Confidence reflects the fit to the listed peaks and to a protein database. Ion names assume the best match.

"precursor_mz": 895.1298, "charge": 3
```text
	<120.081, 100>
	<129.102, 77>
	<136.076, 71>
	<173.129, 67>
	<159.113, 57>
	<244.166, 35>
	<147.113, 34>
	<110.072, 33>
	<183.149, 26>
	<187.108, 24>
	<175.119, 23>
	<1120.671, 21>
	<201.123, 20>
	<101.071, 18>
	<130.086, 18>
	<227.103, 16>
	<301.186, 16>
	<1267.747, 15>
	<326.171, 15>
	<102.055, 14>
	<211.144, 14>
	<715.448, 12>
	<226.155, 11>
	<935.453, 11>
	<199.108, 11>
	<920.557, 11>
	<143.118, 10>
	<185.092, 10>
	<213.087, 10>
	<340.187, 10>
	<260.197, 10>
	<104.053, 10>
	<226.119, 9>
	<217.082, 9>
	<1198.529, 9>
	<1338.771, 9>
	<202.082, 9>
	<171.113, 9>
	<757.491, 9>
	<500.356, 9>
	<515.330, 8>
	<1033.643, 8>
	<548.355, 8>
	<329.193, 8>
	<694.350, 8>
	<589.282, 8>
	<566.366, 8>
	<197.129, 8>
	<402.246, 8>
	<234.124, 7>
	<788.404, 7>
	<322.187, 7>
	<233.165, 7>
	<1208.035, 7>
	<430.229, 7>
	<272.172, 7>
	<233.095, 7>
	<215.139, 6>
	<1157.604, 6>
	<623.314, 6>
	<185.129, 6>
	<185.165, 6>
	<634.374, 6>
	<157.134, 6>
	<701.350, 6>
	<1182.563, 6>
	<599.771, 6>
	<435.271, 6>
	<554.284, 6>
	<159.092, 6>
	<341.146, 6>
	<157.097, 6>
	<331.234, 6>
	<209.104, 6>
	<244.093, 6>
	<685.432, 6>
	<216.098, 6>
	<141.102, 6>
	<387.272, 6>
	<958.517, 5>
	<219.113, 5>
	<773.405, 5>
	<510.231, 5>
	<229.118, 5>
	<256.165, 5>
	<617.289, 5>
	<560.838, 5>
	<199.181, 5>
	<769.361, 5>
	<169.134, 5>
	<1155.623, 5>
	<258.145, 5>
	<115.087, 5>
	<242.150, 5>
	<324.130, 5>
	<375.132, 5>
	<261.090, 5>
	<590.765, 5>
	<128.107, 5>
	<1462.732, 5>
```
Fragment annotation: 120.08 immonium F | 129.10 y1-H2O+ | 136.08 immonium Y | 147.11 y1+ | 110.07 immonium H | 187.11 a2+ | 1120.67 y9+ | 101.07 immonium Q | 130.09 y1-NH3+ | 1267.75 y10+ | 920.56 y7+ | 260.20 y2+ | 1198.53 b12+ | 1338.77 y11+ | 757.49 y6+ | 1033.64 y8+ | 694.35 b7+ | 623.31 b6+ | 634.37 y10++ | 599.77 b12++ | 331.23 y3+ | 510.23 b5+ | 560.84 y9++ | 590.77 b12-H2O++
Candidate: VDGHTLASSNTDFAFSLYK(cam)QLALK (70%)

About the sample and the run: Protease used: trypsin. The instrument used was Q Exactive HF-X.